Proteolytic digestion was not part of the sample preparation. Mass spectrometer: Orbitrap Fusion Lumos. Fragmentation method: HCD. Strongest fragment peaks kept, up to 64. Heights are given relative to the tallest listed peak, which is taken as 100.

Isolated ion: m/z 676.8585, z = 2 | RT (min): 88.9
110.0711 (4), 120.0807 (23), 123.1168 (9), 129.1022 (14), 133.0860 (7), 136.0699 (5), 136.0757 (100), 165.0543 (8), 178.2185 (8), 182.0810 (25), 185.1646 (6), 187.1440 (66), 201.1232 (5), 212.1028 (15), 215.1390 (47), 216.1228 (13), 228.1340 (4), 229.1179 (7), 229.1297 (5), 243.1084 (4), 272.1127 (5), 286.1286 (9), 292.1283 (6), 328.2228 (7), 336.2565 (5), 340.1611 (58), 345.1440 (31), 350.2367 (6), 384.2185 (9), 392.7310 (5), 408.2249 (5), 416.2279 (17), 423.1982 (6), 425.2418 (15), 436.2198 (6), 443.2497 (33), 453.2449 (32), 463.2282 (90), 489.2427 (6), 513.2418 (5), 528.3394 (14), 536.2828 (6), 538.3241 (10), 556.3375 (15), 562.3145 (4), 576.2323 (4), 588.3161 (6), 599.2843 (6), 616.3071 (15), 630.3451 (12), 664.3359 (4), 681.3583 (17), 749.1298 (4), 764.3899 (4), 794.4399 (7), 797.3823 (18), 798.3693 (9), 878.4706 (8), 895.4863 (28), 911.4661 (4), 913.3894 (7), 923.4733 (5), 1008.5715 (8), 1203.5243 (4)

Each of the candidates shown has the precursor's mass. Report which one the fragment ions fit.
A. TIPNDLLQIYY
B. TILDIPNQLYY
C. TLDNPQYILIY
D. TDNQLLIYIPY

The answer is B. In terms of matched b and y ions, the counts are 5 for A, 9 for B, 2 for C and 1 for D.

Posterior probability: 0.99
Peaks accounted for: imm Y = 136.0757, y1 = 182.0810, a2 = 187.1440, internal-LD-CO = 201.1232, internal-PN = 212.1028, b2 = 215.1390, internal-LD = 229.1179, internal-NQ = 243.1084, b3 = 328.2228, internal-PNQ = 340.1611, y2 = 345.1440, b4-H2O = 425.2418, b4 = 443.2497, internal-IPNQ = 453.2449, a5 = 528.3394, b5-H2O = 538.3241, b5 = 556.3375, internal-PNQLY = 616.3071, y6 = 797.3823, b8 = 895.4863, b9 = 1008.5715